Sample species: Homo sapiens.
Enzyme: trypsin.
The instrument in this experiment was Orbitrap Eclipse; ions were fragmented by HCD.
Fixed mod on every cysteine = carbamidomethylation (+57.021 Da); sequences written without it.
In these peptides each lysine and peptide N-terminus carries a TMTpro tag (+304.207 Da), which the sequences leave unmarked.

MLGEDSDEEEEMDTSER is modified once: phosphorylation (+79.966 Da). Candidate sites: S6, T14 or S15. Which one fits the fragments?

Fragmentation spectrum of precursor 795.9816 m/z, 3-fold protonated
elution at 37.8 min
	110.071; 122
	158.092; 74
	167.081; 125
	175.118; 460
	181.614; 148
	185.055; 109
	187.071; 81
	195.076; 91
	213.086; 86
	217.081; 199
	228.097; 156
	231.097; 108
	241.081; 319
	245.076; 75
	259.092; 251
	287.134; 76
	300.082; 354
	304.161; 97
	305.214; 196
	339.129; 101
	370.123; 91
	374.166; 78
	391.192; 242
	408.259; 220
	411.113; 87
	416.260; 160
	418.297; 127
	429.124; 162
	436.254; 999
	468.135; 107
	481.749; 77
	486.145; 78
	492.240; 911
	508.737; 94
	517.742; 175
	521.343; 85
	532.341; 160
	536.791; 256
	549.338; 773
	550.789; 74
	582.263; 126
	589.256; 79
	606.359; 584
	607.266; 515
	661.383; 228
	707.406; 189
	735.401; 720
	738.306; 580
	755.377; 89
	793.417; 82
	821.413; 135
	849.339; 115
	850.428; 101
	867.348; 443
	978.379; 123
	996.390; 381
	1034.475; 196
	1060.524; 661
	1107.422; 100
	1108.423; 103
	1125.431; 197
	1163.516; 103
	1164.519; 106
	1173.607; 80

The answer is S6, corresponding to MLGEDS[Phospho]DEEEEMDTSER. A modification at S6 accounts for y(4) at 492.240, y(5) at 607.266 and y(6) at 738.306, whereas one at T14 does not. The evidence from y(4) at 492.240, y(5) at 607.266 and y(6) at 738.306 fits S6 and not S15.

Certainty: 99%
Ion assignments: y(1) at 175.118; y(2) at 304.161; y(3) at 391.192; y(4) at 492.240; y(5) at 607.266; y(6) at 738.306; y(7) at 867.348; y(8) at 996.390; y(9) at 1125.431; b(1) at 436.254; b(2) at 549.338; b(3) at 606.359; b(4) at 735.401; b(5) at 850.428; y(1)-NH3 at 158.092; y(2)-NH3 at 287.134; y(3)-NH3 at 374.166; y(5)-H2O at 589.256; y(7)-H2O at 849.339; y(8)-H2O at 978.379; y(9)-H2O at 1107.422; b(7)-H3PO4 at 1034.475; b(8)-H3PO4 at 1163.516; a(1) at 408.259; a(2) at 521.343; a(4) at 707.406; internal-GE at 187.071; internal-DT at 217.081; internal-EE-CO at 231.097; internal-EE-H2O at 241.081; internal-ED at 245.076; internal-EE at 259.092; tag ion at 305.214; y(9)-H2O M+1 at 1108.423; b(8)-H3PO4 M+1 at 1164.519